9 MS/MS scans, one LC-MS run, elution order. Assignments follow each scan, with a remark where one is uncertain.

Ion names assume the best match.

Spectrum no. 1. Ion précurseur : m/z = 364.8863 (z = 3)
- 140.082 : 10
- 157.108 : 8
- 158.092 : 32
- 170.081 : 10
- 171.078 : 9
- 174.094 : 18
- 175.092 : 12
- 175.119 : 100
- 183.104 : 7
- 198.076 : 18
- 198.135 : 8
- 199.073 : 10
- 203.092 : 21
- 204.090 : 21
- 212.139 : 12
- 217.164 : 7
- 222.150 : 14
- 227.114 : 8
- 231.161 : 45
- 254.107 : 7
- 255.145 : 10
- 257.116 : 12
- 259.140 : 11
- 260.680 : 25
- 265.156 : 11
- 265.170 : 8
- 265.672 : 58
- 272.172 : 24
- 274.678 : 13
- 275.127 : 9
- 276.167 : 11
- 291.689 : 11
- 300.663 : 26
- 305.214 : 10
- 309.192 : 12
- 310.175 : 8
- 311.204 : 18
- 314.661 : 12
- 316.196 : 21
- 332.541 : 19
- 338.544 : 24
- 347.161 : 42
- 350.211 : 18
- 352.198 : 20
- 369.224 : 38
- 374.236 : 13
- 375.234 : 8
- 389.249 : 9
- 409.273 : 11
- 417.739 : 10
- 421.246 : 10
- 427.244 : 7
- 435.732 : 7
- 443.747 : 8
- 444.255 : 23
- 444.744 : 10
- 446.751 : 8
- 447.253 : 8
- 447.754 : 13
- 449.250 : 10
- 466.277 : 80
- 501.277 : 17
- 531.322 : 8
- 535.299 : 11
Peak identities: 175.119 y(1); 276.167 y(2); 375.234 y(3); 444.255 y(4); 274.678 b(2)^2; 157.108 y(1)-H2O; 158.092 y(1)-NH3; 259.140 y(2)-NH3; 531.322 b(2)-NH3; 265.672 b(2)-H2O^2; 316.196 b(3)-H2O^2; 305.214 cleaved tag
Leading candidate: [TMTpro]-SRTS[Dehydrated]VTR
Conf.: tentative, 60%
Alternatives: [TMTpro]-SRT[Dehydrated]SVTR [speculative, 15%]; [TMTpro]-S[Dehydrated]RTSVTR [speculative, 15%]

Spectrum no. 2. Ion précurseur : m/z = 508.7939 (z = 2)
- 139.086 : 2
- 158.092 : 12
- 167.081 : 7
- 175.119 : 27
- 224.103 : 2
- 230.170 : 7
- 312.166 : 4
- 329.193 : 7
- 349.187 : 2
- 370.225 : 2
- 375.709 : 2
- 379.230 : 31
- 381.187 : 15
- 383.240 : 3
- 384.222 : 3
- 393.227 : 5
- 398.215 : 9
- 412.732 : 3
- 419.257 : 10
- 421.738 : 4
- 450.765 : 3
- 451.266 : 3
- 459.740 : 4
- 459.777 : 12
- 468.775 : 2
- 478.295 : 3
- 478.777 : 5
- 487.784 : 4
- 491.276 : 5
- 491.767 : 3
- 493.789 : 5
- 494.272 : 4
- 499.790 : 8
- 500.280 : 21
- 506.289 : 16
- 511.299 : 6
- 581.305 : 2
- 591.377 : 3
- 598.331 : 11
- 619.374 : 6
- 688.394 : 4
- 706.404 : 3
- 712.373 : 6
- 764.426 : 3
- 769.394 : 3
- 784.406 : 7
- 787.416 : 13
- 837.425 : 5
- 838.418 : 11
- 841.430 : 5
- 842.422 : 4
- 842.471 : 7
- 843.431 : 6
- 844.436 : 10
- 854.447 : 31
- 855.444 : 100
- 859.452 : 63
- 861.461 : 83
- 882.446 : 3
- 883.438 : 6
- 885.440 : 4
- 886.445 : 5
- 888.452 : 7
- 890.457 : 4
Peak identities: 175.119 y(1); 329.193 y(3); 398.215 y(4); 511.299 y(5); 598.331 y(6); 419.257 b(1); 506.289 b(2); 619.374 b(3); 688.394 b(4); 842.471 b(6); 158.092 y(1)-NH3; 312.166 y(3)-NH3; 381.187 y(4)-NH3; 494.272 y(5)-NH3; 581.305 y(6)-NH3; 478.295 a(2); 591.377 a(3); 499.790 p-H2O^2; 500.280 p-NH3^2; 224.103 internal-S[Dehydrated]PG
Leading candidate: [TMTpro]-NSIS[Dehydrated]PGR
Conf.: good, 90%

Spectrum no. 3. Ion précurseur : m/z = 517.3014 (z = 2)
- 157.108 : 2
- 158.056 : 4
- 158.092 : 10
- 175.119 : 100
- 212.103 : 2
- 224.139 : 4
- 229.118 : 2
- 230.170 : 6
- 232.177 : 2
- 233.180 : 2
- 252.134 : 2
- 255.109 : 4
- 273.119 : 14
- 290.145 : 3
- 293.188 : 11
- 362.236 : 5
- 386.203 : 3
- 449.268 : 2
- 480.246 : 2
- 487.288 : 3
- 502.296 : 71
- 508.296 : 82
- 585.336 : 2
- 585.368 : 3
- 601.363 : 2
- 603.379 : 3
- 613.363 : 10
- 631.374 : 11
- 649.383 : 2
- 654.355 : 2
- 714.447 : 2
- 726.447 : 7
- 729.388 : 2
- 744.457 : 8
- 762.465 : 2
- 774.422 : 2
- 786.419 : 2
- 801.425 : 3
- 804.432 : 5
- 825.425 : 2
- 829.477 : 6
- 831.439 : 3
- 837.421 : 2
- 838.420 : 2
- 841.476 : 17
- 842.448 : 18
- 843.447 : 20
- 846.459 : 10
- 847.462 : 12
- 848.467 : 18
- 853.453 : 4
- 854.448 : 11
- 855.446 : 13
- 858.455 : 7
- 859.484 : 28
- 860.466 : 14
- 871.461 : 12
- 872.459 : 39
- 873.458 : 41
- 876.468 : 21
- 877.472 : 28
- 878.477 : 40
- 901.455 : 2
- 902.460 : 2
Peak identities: 175.119 y(1); 290.145 y(2); 585.336 y(5); 362.236 b(1); 449.268 b(2); 631.374 b(4); 744.457 b(5); 859.484 b(6); 157.108 y(1)-H2O; 158.092 y(1)-NH3; 273.119 y(2)-NH3; 386.203 y(3)-NH3; 654.355 y(6)-H2O; 613.363 b(4)-H2O; 726.447 b(5)-H2O; 841.476 b(6)-H2O; 603.379 a(4); 508.296 p-H2O^2
Leading candidate: [TMTpro]-GSS[Dehydrated]LLDR
Conf.: tentative, 45%
Alternatives: [TMTpro]-GSS[Dehydrated]ILDR [tentative, 45%]

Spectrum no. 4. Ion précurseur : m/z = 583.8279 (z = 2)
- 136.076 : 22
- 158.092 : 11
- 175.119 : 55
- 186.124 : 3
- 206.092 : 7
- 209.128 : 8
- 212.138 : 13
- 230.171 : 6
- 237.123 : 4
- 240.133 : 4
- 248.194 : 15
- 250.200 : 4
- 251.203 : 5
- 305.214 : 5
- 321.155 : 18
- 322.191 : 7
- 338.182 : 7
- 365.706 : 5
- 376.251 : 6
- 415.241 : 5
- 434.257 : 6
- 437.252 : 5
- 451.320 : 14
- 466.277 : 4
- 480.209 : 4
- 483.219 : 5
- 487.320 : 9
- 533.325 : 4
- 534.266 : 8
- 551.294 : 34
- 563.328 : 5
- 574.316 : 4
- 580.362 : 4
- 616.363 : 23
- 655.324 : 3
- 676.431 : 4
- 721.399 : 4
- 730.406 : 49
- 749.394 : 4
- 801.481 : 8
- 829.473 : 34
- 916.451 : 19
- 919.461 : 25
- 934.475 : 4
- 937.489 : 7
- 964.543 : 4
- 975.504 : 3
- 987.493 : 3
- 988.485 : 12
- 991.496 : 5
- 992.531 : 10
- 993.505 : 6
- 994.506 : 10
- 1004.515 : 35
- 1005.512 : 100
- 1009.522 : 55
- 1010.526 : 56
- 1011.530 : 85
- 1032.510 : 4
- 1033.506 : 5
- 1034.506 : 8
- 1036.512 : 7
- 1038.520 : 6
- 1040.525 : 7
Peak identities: 175.119 y(1); 338.182 y(2); 437.252 y(3); 551.294 y(4); 487.320 b(2); 616.363 b(3); 730.406 b(4); 829.473 b(5); 992.531 b(6); 158.092 y(1)-NH3; 321.155 y(2)-NH3; 534.266 y(4)-NH3; 975.504 b(6)-NH3; 801.481 a(5); 964.543 a(6); 136.076 imm Y; 305.214 cleaved tag
Leading candidate: [TMTpro]-S[Dehydrated]LENVYR
Conf.: good, 85%

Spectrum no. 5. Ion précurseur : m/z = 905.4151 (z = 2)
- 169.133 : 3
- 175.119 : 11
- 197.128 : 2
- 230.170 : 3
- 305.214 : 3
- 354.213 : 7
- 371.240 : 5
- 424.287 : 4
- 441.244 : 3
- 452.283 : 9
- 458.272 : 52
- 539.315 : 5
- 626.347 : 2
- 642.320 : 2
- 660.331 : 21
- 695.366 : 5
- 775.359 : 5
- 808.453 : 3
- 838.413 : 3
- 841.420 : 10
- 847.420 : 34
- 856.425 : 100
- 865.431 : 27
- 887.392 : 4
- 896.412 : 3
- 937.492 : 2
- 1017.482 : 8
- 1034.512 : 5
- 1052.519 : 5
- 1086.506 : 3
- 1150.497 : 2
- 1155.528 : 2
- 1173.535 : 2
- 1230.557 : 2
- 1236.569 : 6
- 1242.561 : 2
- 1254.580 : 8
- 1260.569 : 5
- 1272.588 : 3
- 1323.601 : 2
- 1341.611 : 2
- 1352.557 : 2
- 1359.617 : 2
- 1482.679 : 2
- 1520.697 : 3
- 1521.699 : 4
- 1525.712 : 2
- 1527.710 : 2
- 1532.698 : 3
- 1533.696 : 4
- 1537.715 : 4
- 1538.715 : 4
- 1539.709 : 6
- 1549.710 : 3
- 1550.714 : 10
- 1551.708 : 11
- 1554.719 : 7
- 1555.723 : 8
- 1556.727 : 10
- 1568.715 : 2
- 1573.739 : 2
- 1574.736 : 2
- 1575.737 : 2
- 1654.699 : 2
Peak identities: 175.119 y(1); 371.240 y(3); 458.272 y(4); 452.283 b(1); 539.315 b(2); 626.347 b(3); 1352.557 b(9); 354.213 y(3)-NH3; 441.244 y(4)-NH3; 642.320 y(6)-H3PO4; 1086.506 y(10)-H3PO4; 1173.535 y(11)-H3PO4; 1260.569 y(12)-H3PO4; 695.366 b(4)-H2O; 808.453 b(5)-H2O; 937.492 b(6)-H2O; 1052.519 b(7)-H2O; 1254.580 b(9)-H3PO4; 1341.611 b(10)-H3PO4; 424.287 a(1); 856.425 p-H3PO4^2; 896.412 p-H2O^2; 169.133 internal-PV-CO; 197.128 internal-PV; 305.214 cleaved tag
Leading candidate: [TMTpro]-FSSSIEN[Deamidated]S[Phospho]DSPVR
Conf.: good, 85%

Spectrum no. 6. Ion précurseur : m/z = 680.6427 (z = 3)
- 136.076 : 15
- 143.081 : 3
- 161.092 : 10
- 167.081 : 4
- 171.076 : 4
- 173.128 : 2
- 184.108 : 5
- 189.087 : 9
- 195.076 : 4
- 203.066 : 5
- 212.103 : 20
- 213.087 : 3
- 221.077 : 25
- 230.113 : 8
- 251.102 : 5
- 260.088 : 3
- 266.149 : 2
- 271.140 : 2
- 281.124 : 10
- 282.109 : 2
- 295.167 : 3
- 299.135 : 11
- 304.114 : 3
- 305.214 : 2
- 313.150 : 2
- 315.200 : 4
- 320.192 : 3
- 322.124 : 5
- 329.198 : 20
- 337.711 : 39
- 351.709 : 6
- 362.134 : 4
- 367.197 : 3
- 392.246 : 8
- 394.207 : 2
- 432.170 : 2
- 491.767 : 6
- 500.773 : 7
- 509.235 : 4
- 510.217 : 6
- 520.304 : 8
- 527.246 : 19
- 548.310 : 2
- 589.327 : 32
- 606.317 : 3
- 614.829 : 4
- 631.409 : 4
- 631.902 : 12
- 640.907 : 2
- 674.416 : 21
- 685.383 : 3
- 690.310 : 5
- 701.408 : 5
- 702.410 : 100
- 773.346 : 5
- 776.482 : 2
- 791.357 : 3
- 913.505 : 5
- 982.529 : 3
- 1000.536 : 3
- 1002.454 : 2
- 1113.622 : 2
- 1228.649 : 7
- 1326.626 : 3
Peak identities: 221.077 y(2); 322.124 y(3); 392.246 b(1); 520.304 b(2); 1326.626 b(9); 203.066 y(2)-H2O; 304.114 y(3)-H2O; 432.170 y(4)-H2O; 589.327 b(3)-H3PO4; 702.410 b(4)-H3PO4; 913.505 b(6)-H3PO4; 1000.536 b(7)-H3PO4; 1113.622 b(8)-H3PO4; 1228.649 b(9)-H3PO4; 161.092 internal-TS-CO; 171.076 internal-TS-H2O; 184.108 internal-PN-CO; 189.087 internal-TS; 212.103 internal-PN; 230.113 internal-TQ; 281.124 internal-PNS-H2O; 299.135 internal-PNS; 527.246 internal-PNSLD; 690.310 internal-PNSLDY; 136.076 imm Y; 305.214 cleaved tag
Leading candidate: [TMTpro]-SQS[Phospho]LPNSLDYTQTSD
Conf.: firm, 99%

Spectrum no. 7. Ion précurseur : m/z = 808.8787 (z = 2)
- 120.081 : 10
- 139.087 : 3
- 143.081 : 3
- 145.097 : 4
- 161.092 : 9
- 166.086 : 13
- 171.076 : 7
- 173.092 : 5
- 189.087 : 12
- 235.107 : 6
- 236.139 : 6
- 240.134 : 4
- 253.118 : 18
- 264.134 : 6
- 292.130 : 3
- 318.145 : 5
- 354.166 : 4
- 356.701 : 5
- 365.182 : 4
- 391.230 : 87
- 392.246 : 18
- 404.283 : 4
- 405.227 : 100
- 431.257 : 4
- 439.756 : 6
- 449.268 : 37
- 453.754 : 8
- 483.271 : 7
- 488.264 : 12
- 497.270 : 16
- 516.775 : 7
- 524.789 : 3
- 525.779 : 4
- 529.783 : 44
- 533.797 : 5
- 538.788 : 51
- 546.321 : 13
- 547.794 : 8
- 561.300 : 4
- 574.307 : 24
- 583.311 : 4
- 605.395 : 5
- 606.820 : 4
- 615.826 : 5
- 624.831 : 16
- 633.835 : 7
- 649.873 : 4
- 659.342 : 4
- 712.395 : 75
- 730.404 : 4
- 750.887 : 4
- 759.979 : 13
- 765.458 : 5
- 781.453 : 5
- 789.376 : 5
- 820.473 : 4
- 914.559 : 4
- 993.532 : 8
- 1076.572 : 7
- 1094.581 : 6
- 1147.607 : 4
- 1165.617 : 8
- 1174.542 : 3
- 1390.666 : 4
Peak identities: 166.086 y(1); 253.118 y(2); 354.166 y(3); 392.246 b(1); 449.268 b(2); 546.321 b(3); 235.107 y(2)-H2O; 789.376 y(8)-H2O; 431.257 b(2)-H2O; 712.395 b(5)-H3PO4; 993.532 b(8)-H3PO4; 1094.581 b(9)-H3PO4; 1174.542 b(9)-H2O; 1165.617 b(10)-H3PO4; 120.081 imm F
Leading candidate: [TMTpro]-SGPPS[Phospho]PPSTATSF
Conf.: firm, 98%

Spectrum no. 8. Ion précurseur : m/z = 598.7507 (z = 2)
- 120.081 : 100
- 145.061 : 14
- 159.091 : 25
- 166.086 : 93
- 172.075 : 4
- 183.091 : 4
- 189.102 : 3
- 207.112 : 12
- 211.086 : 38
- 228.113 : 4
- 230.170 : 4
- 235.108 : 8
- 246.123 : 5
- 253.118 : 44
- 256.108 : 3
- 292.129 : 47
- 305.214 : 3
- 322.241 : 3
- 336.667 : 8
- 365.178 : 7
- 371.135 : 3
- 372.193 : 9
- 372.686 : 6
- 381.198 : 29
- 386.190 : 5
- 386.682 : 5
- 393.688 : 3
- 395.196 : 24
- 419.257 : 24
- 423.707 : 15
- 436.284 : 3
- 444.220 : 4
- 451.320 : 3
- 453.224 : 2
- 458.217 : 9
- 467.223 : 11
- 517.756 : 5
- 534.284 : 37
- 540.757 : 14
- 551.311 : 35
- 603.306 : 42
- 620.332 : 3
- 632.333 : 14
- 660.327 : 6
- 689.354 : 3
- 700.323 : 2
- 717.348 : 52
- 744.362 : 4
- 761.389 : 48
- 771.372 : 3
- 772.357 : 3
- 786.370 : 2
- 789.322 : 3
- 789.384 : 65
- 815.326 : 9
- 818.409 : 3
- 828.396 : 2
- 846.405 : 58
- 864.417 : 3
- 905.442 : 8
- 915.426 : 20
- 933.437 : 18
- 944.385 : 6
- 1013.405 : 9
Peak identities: 166.086 y(1); 253.118 y(2); 419.257 b(1); 534.284 b(2); 944.385 b(5); 235.108 y(2)-H2O; 292.129 y(3)-H2O; 603.306 b(3)-H3PO4; 789.384 b(4)-H3PO4; 846.405 b(5)-H3PO4; 933.437 b(6)-H3PO4; 1013.405 b(6)-H2O; 145.061 internal-GS; 120.081 imm F; 159.091 imm W; 305.214 cleaved tag
Leading candidate: [TMTpro]-NDS[Phospho]WGSF
Conf.: firm, 99%

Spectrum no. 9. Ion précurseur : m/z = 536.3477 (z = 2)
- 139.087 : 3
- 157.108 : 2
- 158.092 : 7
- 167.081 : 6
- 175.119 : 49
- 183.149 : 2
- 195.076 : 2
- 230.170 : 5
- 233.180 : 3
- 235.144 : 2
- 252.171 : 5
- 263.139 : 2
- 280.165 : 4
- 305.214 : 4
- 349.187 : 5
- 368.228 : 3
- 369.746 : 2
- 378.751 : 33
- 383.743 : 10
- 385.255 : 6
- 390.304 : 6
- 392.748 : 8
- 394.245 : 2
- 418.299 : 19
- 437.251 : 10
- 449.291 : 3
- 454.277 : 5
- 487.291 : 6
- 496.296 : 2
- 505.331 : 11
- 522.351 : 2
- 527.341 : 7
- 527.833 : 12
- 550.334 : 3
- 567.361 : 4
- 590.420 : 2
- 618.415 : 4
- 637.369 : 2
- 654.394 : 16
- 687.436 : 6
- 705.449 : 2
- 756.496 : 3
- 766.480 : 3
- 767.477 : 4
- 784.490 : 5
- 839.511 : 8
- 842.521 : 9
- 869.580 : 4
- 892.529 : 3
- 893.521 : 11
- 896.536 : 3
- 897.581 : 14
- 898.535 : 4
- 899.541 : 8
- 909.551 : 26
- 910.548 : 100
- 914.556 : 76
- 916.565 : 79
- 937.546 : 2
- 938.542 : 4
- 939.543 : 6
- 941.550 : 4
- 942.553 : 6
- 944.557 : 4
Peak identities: 175.119 y(1); 385.255 y(3); 454.277 y(4); 567.361 y(5); 654.394 y(6); 418.299 b(1); 505.331 b(2); 618.415 b(3); 687.436 b(4); 784.490 b(5); 897.581 b(6); 157.108 y(1)-H2O; 158.092 y(1)-NH3; 368.228 y(3)-NH3; 437.251 y(4)-NH3; 550.334 y(5)-NH3; 637.369 y(6)-NH3; 766.480 b(5)-H2O; 390.304 a(1); 590.420 a(3); 756.496 a(5); 869.580 a(6); 527.341 p-H2O^2; 527.833 p-NH3^2; 280.165 internal-LS[Dehydrated]P; 305.214 cleaved tag
Leading candidate: [TMTpro]-LSLS[Dehydrated]PLR
Conf.: good, 90%

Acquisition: Species: Homo sapiens. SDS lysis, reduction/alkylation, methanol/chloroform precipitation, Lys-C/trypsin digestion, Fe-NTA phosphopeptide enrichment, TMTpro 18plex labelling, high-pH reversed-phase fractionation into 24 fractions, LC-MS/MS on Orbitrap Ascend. Conditions of this sample: run type: fraction series; extract: Fe-NTA phosphopeptide enrichment; fraction: 21. enzyme=trypsin. Tandem mass spectra were obtained on Orbitrap Ascend by means of HCD fragmentation.